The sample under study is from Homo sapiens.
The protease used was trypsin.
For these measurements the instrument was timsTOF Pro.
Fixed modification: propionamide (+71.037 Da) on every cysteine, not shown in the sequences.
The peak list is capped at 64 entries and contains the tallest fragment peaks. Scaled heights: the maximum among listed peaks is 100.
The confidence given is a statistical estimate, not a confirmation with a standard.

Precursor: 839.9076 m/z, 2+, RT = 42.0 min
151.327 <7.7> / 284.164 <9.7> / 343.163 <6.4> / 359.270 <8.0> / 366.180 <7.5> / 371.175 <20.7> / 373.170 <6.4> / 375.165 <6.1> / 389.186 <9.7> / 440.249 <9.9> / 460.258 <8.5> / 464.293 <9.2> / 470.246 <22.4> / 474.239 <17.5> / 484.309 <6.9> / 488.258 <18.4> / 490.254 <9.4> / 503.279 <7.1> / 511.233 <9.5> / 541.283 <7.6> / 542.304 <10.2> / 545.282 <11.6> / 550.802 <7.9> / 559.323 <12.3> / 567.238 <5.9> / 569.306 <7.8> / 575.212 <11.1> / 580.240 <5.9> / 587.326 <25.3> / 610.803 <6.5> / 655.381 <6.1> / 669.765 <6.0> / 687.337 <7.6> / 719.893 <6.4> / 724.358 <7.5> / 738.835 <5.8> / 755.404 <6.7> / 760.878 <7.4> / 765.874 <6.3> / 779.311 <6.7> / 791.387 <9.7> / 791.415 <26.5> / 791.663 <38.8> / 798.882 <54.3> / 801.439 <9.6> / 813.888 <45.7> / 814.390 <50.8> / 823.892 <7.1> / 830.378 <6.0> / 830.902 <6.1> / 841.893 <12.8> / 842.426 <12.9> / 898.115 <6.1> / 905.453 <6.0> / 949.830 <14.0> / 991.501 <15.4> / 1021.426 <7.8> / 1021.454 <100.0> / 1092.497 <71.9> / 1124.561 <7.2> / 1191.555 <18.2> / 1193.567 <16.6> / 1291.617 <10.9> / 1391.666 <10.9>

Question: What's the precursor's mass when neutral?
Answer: In daltons, 1677.801, from (m/z − 1.00728) × 2.

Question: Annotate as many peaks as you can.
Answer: 371.18 b3-18, 389.19 b3, 460.26 a4, 470.25 b4-18, 474.24 CTVV internal, 488.26 b4, 511.23 y8(2+), 567.24 y4, 569.31 b5-18, 587.33 b5, 687.34 y12-18(2+), 755.40 b7, 779.31 y6-17, 830.90 precursor-18(2+), 1021.45 y8, 1092.50 y9, 1191.56 y10, 1391.67 y12

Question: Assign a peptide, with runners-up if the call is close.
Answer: ICTVVAPQQTMCSR
Confidence in the match: confident, 99%

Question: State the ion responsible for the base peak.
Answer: Identity of m/z 1021.454: y8 - the last 8 residues (PQQTMCSR), charge 1+.

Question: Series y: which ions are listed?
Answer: y4, y8, y9, y10 and y12.